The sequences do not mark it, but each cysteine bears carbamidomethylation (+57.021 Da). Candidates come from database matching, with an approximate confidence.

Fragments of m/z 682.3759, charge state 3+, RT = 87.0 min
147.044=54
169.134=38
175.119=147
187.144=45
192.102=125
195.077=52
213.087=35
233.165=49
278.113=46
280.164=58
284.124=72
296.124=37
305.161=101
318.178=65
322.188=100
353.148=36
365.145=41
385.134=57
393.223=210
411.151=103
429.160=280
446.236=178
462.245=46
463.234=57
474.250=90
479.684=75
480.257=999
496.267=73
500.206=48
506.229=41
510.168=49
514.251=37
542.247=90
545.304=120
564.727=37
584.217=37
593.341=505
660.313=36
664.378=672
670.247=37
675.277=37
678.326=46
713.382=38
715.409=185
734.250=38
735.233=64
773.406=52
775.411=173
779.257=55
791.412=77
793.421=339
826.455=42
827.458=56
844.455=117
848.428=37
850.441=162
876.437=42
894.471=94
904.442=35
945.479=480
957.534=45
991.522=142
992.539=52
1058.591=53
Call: IFGMTAGLPVTLEGLVGANGK
Probability correct: 0.90
Alternative assignments: none close
Modifications: none | Observed mass: 2044.106 Da | Stretches of unproven order: I1-G3, M4-G7, P9-V10, G14-L15, G17-K21
Ion assignments: 233.165 a2 | 318.178 b3 | 446.236 y5 | 545.304 y6 | 660.313 b7-H2O | 678.326 b7 | 715.409 y8 | 773.406 b8-H2O | 791.412 b8 | 844.455 y9 | 957.534 y10 | 1058.591 y11

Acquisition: The sample analysed here came from Segatella baroniae B14. Recorded for this sample: strain: B14; material: cells; medium: M2-B. Digestion protease: trypsin. Instrument: Q Exactive HF (fragmentation by HCD).